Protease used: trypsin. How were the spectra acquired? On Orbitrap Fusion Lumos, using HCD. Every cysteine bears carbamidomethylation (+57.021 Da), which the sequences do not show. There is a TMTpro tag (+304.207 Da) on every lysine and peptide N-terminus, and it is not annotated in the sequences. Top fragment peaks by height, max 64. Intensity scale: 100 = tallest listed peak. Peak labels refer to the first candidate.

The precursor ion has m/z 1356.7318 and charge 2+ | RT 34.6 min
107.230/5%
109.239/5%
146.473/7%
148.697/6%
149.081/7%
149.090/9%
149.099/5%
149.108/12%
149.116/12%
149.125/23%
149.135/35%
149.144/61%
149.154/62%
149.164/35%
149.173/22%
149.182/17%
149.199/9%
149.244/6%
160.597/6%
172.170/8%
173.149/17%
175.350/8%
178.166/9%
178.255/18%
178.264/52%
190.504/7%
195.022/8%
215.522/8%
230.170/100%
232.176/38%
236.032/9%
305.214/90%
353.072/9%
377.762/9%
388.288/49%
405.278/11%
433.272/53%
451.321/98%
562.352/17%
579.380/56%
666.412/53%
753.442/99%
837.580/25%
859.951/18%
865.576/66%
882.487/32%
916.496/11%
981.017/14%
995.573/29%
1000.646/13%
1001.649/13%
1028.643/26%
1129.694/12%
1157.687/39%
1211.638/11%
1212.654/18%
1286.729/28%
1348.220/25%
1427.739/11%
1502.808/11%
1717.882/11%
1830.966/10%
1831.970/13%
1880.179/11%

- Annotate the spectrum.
  m/z 753.442: y4
m/z 451.321: y1
m/z 305.214: tag ion
m/z 865.576: b2
m/z 579.380: y2
m/z 433.272: b1
m/z 666.412: y3
m/z 1157.687: b4
m/z 882.487: y5
m/z 995.573: y6
m/z 1286.729: b5
m/z 1028.643: b3
m/z 1348.220: p-NH3++
m/z 837.580: a2
m/z 562.352: y2-NH3
m/z 1001.649: a3 isotope
m/z 1831.970: b10 isotope
m/z 1000.646: a3
m/z 1129.694: a4
m/z 1717.882: b9
m/z 405.278: a1
m/z 1211.638: y8
m/z 1830.966: b10

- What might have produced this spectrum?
  * QKYEESQSELESSQK | 0.99

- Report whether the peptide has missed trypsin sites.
  The chain stayed uncut after K2, which makes 1.